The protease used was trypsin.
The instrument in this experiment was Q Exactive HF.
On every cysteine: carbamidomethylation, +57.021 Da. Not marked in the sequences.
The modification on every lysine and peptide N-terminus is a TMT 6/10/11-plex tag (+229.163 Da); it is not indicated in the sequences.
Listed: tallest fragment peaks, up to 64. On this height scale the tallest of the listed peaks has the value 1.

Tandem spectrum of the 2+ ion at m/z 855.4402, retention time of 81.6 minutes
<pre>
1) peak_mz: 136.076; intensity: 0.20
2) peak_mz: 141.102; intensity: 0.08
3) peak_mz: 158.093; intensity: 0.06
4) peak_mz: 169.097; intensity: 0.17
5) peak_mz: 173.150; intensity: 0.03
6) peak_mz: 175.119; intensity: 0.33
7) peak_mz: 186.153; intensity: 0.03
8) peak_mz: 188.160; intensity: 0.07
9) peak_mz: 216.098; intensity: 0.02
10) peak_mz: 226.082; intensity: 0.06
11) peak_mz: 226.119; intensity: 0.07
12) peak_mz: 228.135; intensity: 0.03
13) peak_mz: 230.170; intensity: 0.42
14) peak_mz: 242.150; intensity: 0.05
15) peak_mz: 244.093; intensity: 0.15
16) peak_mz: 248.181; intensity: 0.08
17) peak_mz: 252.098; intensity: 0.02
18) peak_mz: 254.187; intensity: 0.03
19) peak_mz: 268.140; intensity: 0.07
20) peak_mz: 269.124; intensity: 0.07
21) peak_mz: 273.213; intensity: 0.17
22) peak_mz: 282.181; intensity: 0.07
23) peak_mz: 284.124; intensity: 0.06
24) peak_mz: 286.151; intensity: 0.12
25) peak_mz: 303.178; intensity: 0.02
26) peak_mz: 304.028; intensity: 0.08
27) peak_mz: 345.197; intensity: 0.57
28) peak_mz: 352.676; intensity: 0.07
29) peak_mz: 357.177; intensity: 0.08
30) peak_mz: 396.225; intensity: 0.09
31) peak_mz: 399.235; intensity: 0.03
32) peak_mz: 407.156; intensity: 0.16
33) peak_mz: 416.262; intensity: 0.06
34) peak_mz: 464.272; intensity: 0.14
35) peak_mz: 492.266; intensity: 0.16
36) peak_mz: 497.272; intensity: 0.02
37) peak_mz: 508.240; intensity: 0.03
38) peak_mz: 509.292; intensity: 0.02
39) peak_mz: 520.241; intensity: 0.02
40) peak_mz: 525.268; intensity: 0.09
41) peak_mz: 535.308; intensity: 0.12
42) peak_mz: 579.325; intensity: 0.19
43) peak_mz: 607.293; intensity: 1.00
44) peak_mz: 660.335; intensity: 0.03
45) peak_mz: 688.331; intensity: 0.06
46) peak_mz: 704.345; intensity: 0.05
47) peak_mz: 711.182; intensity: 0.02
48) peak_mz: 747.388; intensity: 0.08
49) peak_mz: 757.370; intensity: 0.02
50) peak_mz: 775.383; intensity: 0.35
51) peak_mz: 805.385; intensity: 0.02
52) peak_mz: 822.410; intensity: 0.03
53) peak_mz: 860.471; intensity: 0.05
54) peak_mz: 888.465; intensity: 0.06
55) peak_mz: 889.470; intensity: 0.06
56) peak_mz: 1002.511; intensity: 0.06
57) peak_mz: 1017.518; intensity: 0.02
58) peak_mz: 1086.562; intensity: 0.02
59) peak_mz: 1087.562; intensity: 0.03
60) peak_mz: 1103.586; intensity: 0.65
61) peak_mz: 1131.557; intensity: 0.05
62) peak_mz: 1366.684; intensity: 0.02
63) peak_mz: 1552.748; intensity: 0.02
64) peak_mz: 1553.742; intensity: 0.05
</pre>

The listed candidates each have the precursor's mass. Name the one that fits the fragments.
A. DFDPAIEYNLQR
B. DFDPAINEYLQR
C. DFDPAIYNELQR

Answer: B
b and y ions with a match: 12 for A, 14 for B and 11 for C.

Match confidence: 99%
Explained peaks:
Imm-Y: 136.076
int PA-28: 141.102
y1-17: 158.093
int PA: 169.097
y1: 175.119
int NE-28: 216.098
int NE-18: 226.082
int IN: 228.135
intact tag: 230.170
int LQ: 242.150
int NE: 244.093
int PAI: 282.181
int DPA: 284.124
y2-17: 286.151
y2: 303.178
b1: 345.197
int INE: 357.177
int PAIN: 396.225
y3-17: 399.235
int NEY: 407.156
y3: 416.262
a2: 464.272
b2: 492.266
int INEY: 520.241
int PAINE: 525.268
y4: 579.325
b3: 607.293
int PAINEY: 688.331
b4: 704.345
a5: 747.388
b5-18: 757.370
b5: 775.383
y6-17: 805.385
y6: 822.410
a6: 860.471
b6: 888.465
b6 M+1: 889.470
b7: 1002.511
y9-17: 1086.562
y9: 1103.586
b8: 1131.557